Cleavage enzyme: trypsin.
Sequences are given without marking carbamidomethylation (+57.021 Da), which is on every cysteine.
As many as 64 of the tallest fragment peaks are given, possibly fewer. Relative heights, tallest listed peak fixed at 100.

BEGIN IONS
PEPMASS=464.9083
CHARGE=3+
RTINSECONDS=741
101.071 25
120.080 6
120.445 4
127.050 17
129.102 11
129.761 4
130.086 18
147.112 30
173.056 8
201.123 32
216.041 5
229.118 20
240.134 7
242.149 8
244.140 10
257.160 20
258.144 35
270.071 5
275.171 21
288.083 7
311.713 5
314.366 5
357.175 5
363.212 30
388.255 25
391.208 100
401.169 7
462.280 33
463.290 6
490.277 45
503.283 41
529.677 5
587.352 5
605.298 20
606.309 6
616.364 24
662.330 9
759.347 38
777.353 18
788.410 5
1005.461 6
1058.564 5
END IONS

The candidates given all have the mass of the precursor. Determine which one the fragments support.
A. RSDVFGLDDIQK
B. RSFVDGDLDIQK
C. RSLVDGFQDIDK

Choice B, RSFVDGDLDIQK. b and y ion matches: 9 for A, 13 for B and 2 for C.

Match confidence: 99%
Marked peaks:
- 147.112: y1+
- 275.171: y2+
- 388.255: y3+
- 503.283: y4+
- 616.364: y5+
- 788.410: y7+
- 244.140: b2+
- 391.208: b3+
- 490.277: b4+
- 605.298: b5+
- 662.330: b6+
- 777.353: b7+
- 1005.461: b9+
- 129.102: y1-H2O+
- 130.086: y1-NH3+
- 257.160: y2-H2O+
- 258.144: y2-NH3+
- 759.347: b7-H2O+
- 363.212: a3+
- 462.280: a4+
- 173.056: DG internal
- 201.123: DL-CO internal
- 229.118: DL internal
- 242.149: IQ internal
- 288.083: DGD internal
- 357.175: DIQ internal
- 101.071: imm(Q)
- 120.080: imm(F)